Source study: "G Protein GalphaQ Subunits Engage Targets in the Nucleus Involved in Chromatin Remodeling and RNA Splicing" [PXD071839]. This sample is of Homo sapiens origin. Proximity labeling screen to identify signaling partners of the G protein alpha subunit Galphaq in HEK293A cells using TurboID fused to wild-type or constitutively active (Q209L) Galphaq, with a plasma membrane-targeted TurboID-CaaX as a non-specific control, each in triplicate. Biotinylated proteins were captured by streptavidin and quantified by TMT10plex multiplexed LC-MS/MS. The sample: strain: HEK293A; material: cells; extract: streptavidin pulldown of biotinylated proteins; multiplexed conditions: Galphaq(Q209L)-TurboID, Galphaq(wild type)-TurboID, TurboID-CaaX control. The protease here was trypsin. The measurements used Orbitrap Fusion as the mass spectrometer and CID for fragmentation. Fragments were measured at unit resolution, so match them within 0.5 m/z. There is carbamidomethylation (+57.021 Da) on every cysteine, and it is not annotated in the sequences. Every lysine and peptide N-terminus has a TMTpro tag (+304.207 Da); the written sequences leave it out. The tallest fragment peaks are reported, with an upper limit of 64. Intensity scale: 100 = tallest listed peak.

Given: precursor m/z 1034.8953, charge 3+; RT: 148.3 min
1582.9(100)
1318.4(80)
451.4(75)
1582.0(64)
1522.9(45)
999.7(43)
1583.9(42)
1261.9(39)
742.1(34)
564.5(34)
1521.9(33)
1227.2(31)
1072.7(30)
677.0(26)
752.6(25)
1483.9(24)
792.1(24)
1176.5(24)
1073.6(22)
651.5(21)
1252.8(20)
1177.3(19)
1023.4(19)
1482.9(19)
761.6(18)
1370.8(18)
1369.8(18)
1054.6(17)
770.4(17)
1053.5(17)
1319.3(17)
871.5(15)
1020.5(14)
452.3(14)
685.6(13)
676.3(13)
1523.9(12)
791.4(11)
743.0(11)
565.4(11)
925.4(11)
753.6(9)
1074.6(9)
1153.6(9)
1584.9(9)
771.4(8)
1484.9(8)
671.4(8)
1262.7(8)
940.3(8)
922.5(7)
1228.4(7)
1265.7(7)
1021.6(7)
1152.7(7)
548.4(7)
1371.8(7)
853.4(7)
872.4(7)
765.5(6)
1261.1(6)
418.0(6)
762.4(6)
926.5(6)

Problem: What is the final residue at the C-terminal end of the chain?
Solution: Lysine [K].

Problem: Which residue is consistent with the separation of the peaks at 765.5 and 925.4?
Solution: The distance between the peaks is 159.9, which fits the residue mass of cysteine (C) with carbamidomethylation, 160.0.

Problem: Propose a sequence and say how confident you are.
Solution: {"IFEACFPSILVPDAEEEVTSLK": 0.99}

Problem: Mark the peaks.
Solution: 451.4: y1+ | 564.5: y2+ | 651.5: y3+ | 752.6: y4+ | 1521.9: y11+ | 761.6: y11++ | 765.5: b4+ | 925.4: b5+ | 1072.7: b6+ | 1369.8: b9+ | 685.6: b9++ | 1482.9: b10+ | 742.1: b10++ | 1582.0: b11+ | 791.4: b11++ | 1176.5: b18++ | 548.4: b2-NH3+ | 1054.6: b6-H2O+ | 1152.7: b7-NH3+ | 452.3: y1+ isotope | 753.6: y4+ isotope | 926.5: b5+ isotope | 1073.6: b6+ isotope | 1370.8: b9+ isotope

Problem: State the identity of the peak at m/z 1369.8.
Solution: At m/z 1369.8 the ion is b9+, which denotes the first 9 residues (IFEACFPSI), charge 1+.

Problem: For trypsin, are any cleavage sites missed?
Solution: None were missed.

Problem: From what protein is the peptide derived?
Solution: Aftiphilin (AFTPH, Q6ULP2), residues 655 to 676.